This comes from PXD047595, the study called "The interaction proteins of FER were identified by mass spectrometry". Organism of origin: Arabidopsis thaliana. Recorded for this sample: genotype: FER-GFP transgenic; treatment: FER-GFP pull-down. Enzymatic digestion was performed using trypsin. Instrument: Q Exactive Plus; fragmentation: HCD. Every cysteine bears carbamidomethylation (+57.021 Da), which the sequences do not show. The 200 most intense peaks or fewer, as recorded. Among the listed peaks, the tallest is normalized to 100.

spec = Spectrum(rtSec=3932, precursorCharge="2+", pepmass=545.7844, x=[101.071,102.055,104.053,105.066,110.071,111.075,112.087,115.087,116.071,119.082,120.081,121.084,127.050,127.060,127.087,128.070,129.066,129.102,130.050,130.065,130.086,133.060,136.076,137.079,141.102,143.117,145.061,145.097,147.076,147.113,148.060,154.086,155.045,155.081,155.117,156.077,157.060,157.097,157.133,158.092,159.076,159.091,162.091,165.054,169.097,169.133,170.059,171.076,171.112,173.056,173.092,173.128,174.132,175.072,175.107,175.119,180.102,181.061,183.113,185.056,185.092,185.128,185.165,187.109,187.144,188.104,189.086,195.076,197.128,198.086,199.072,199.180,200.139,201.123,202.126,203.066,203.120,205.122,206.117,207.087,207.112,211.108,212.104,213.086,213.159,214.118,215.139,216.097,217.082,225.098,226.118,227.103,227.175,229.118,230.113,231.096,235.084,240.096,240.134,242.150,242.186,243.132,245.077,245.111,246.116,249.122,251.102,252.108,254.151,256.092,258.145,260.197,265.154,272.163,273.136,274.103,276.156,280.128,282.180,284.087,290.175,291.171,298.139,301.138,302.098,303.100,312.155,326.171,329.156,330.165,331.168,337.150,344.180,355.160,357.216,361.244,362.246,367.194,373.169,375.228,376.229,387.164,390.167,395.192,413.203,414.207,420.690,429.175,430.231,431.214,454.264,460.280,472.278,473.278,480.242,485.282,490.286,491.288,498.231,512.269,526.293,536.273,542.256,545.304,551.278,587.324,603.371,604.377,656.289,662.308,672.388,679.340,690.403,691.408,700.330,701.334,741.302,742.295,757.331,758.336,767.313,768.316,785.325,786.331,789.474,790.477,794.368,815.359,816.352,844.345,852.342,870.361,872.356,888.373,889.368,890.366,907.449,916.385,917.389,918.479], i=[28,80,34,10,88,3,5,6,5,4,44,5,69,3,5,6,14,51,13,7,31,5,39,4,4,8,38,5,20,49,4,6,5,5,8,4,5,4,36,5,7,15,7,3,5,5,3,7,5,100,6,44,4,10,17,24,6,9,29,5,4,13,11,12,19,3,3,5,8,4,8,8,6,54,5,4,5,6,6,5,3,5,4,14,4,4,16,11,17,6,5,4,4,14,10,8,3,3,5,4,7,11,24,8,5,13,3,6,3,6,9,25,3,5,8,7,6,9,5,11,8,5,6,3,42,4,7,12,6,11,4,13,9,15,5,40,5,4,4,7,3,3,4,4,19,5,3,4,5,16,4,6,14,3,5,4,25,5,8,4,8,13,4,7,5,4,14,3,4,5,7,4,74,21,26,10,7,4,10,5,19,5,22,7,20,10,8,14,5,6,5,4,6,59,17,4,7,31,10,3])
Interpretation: GDEVSLETLK [0.99]
PTMs: none; Explained intensity: 31%; Bond coverage: 8 of 9; Source protein: Large ribosomal subunit protein uL15c (RPL15, P25873); Taxon: Arabidopsis thaliana; Neutral mass: 1089.554 Da; Stretches of unproven order: G1-D2
Explained peaks:
173.06 → b2
102.06 → imm. E
690.40 → y6
129.10 → y1-H2O
147.11 → y1
302.10 → b3
361.24 → y3
145.06 → a2
130.09 → y1-NH3
490.29 → y4
260.20 → y2
691.41 → y6 M+1
789.47 → y7
431.21 → int SLET
472.28 → y4-H2O
603.37 → y5
326.17 → int LET-H2O
330.17 → int SLE
284.09 → b3-H2O
790.48 → y7 M+1
344.18 → int LET
242.19 → y2-H2O
672.39 → y6-H2O
274.10 → a3
312.16 → int SLE-H2O
362.25 → y3 M+1
491.29 → y4 M+1
155.05 → b2-H2O
303.10 → b3 M+1
331.17 → int SLE M+1
473.28 → y4-H2O M+1
604.38 → y5 M+1